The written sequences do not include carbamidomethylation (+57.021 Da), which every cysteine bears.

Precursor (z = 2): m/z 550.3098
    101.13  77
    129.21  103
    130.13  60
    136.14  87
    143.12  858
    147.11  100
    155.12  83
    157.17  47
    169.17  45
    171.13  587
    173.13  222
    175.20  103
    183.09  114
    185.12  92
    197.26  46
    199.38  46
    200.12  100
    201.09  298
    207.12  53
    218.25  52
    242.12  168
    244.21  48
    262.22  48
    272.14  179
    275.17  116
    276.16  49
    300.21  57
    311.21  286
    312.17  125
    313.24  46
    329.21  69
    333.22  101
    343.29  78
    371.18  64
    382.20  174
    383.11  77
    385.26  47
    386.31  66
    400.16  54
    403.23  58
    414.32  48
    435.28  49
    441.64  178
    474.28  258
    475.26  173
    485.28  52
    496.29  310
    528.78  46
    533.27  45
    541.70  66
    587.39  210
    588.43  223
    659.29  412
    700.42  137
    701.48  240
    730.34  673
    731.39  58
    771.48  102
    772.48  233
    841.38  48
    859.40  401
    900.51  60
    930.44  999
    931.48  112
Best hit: EAQALIAQGAK, probability 99%
Precursor mass error: +1.6 ppm
Bond coverage: 9 of 10
Measured neutral mass: 1098.605 Da
Peak assignments: 201.09 [b2], 311.21 [b3-H2O], 474.28 [y5], 173.13 [a2], 587.39 [y6], 382.20 [b4-H2O], 700.42 [y7], 275.17 [y3], 183.09 [b2-H2O], 771.48 [y8], 200.12 [y2-H2O], 147.11 [y1], 329.21 [b3], 403.23 [y4], 400.16 [b4], 485.28 [a5], 218.25 [y2], 385.26 [y4-H2O]

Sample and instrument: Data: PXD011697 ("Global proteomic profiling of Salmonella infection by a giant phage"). The sample under study is from Salmonella phage SPN3US. Digestion was done with trypsin. Mass spectrometer: Orbitrap Fusion Lumos. Fragment m/z values are accurate only to about 0.5.